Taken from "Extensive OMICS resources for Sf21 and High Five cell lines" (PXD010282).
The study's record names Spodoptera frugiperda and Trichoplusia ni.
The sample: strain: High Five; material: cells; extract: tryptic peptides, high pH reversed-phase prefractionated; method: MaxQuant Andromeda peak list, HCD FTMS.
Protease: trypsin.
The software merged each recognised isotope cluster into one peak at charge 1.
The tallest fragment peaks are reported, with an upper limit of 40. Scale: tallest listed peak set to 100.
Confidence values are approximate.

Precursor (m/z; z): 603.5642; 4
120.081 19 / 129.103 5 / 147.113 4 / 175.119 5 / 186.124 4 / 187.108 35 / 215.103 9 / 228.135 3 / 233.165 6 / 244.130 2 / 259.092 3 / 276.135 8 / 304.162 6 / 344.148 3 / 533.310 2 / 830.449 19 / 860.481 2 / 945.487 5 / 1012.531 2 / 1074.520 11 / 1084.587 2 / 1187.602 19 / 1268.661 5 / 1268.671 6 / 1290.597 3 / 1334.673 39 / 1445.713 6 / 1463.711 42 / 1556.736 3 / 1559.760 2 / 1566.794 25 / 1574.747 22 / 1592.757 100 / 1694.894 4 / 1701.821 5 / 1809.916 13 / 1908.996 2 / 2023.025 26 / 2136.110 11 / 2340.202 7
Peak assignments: y1 = 147.113, y4 = 533.310, y7 = 860.481, y9 = 1084.587, y11 = 1268.661, y14 = 1566.794, y15 = 1694.894, y16 = 1809.916, y17 = 1908.996, y18 = 2023.025, y19 = 2136.110, y21 = 2340.202, b3 = 276.135, y1-18 = 129.103, imm. F = 120.081
Peptide call: AGFINVDKPSNPSSHEVVSWIK
Estimated confidence: firm
Alternative assignments: none found
Mods: none | Calculated monoisotopic mass: 2410.2281 Da | Precursor error: -0.2 ppm | Matched intensity: 27% | Bond coverage: 12 of 21 | Stretches of unproven order: G2-F3, P9-N11, P12-S13, S14-H15, E16-V18, S19-I21